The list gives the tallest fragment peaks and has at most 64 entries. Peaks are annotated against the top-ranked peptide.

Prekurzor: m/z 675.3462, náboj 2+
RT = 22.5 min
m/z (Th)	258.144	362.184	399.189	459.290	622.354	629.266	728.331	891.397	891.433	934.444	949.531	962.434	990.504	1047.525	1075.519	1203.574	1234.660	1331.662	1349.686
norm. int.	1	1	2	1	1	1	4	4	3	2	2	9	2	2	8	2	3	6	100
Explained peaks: 258.144 y2-NH3, 459.290 y4, 622.354 y5, 629.266 b5, 728.331 b6, 891.397 b7, 934.444 a8, 962.434 b8, 1047.525 a9, 1075.519 b9, 1203.574 b10, 1234.660 y10, 1349.686 p
Leading candidate: DRNNEVYAIQK - 99%
PTMs: none
Elemental formula: C57H92N18O20
Theoretical neutral mass: 1348.6735 Da
Precursor mass error: +3.2 ppm
Explained intensity: 90%
Backbone bonds with an ion: 7 of 10
Measured neutral mass: 1348.678 Da
Order not fixed by the main ion series: R2-E5

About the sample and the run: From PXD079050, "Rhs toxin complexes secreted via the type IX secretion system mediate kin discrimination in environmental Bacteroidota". Biological source: Chryseobacterium nematophagum. Sample conditions: material: culture supernatant (secreted proteins); genotype: wild type; time: overnight culture; extract: TCA precipitation. Proteolysis was carried out with trypsin. Instrument used: timsTOF HT.